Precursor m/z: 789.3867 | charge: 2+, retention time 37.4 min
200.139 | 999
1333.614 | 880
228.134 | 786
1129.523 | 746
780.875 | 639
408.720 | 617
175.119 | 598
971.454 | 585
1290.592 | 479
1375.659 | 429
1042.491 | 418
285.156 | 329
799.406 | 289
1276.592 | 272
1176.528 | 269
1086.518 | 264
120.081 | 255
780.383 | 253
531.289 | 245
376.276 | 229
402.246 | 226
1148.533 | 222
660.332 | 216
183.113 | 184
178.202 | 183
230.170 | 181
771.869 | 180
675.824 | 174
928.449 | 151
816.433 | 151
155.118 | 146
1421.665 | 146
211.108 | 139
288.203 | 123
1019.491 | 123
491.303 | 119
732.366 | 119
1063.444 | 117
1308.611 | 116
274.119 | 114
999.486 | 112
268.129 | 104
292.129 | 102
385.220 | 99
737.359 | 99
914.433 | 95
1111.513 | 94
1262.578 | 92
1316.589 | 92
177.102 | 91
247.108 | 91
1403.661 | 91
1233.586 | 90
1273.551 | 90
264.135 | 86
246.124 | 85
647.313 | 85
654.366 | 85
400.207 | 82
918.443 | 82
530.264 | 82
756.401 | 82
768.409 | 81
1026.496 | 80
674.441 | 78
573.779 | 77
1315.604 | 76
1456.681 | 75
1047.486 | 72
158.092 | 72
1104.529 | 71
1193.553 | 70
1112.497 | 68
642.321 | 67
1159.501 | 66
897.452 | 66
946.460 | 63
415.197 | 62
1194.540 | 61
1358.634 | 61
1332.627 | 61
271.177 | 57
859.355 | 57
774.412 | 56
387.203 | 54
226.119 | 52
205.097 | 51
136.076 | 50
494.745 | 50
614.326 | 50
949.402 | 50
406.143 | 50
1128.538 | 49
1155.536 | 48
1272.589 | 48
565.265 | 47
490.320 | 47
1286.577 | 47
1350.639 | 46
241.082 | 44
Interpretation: NLGFSAGDREENIR
Confidence: secure
Elemental formula: C65H104N22O24
Precursor mass error: -0.3 ppm
Ion assignments:
y1 +R 175.119
y2 +I 288.203
y3 +N 402.246
y4 +E 531.289
y5 +E 660.332
y6 +R 816.433
y8^2 +GD 494.745
y9^2 +A 530.264
y10^2 +S 573.779
y12 +GF 1350.639
y12^2 675.824
y13^2 +L 732.366
b2 +NL 228.134
b3 +G 285.156
b7 647.313
b9 +DR 918.443
b10 +E 1047.486
b11 +E 1176.528
b13 +NI 1403.661
y1-NH3 158.092
y2-NH3 271.177
y3-NH3 385.220
y5-H2O 642.321
y6-NH3 799.406
y7-NH3 914.433
y8-NH3 971.454
y9-NH3 1042.491
y10-H2O 1128.538
y10-NH3 1129.523
y10-NH3^2 565.265
y11-NH3 1276.592
y12-H2O 1332.627
y12-NH3 1333.614
b2-NH3 211.108
b3-NH3 268.129
b4-NH3 415.197
b11-NH3 1159.501
b12-NH3 1273.551
a2 200.139
a10 1019.491
a11 1148.533
a13 1375.659
parent-H2O^2 780.383
parent-NH3^2 780.875
int. GF-CO 177.102
int. GF 205.097
int. GFS-H2O 274.119
int. GFS 292.129
imm F 120.081

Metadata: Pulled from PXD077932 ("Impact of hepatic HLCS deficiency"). Material from Mus musculus was analysed. Conditions of this sample: run type: fraction series; material: liver; genotype: Hlcs floxed; time: 24 h fasted; tmt mix: eGFP-injected control and iCre-injected Hlcs liver knockout; fraction: 20. The peptides result from digestion with trypsin. Acquisition details: instrument Orbitrap Fusion Lumos, fragmentation HCD.